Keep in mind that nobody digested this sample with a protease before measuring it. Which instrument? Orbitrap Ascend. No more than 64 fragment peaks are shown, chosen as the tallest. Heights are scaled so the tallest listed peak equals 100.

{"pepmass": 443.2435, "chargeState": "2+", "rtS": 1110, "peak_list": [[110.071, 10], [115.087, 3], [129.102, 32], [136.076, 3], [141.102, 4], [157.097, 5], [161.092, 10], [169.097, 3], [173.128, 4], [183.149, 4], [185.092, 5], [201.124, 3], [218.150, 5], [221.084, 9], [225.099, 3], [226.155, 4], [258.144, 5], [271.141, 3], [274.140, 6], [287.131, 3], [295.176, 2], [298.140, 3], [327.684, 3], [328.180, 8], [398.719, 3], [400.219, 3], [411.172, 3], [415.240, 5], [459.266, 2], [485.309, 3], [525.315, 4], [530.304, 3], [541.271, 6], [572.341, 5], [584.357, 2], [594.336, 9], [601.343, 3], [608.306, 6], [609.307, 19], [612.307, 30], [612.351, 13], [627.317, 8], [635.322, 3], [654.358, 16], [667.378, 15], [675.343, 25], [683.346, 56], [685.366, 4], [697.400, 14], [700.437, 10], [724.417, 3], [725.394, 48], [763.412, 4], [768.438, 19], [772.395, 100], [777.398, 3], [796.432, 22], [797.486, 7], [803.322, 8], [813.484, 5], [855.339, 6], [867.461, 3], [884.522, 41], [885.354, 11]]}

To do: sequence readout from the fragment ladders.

The precursor ion at m/z 443.2435 carries charge 2+, so its neutral mass is 884.472 Da.

y ions, from the C-terminus, starting at water plus a proton (19.018):
y2 161.092: +142.074 = a mass that would fit A + A
y? 675.343: +514.251 = residues left unassigned
y? 772.395: +97.052 = P
Spacing between the final y ion and MH+: 113.08 = L/I

The b series goes from the N-terminus, and its starting value is a proton (1.007):
b? 525.315: +524.308 = residues left unassigned
b? 654.358: +129.043 = E
b? 725.394: +71.036 = A
b? 796.432: +71.038 = A
Final b -> MH+ less water: 71.04 = A

From b 525.315, y 675.343 and the neutral mass: 314.17 = perhaps K + W (order unknown)

Combined: LP{314.17}EAAA. These steps give only the mass of each gap. L stands for leucine or isoleucine, which have the same mass.

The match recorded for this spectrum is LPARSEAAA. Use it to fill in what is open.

ARS weighs 314.170, for the gap of 314.17.
Calculated mass 884.472 Da; observed 884.472 Da.

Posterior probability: 99%
Peak annotations:
ion	m/z
y8	772.40
b7	725.39
internal-PARSEA	612.31
y7	675.34
b8	796.43
a8	768.44
b6	654.36
a7	697.40
y2	161.09
internal-PARSE	541.27
a2	183.15
b5	525.32
b6 2+	327.68
b8 2+	398.72